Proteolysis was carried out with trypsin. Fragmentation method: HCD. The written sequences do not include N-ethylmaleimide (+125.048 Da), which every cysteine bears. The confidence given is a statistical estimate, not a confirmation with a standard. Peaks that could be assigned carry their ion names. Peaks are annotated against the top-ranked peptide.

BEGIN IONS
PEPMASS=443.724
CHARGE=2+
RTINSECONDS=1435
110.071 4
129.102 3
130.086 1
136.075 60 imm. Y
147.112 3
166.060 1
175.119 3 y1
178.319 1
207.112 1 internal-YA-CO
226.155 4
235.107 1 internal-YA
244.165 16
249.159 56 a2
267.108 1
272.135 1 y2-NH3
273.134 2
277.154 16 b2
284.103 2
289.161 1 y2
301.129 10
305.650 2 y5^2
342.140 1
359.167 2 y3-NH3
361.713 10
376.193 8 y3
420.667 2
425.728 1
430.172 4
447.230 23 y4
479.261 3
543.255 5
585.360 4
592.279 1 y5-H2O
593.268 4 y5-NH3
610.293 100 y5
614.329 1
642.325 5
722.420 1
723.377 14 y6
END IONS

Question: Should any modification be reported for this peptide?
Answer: The answer is no.

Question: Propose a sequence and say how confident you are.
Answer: YLYASNR, 0.99

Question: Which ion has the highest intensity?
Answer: m/z 610.293 corresponds to y5, i.e. the last 5 residues (YASNR), charge 1+.

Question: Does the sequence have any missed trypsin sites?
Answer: Count: 0.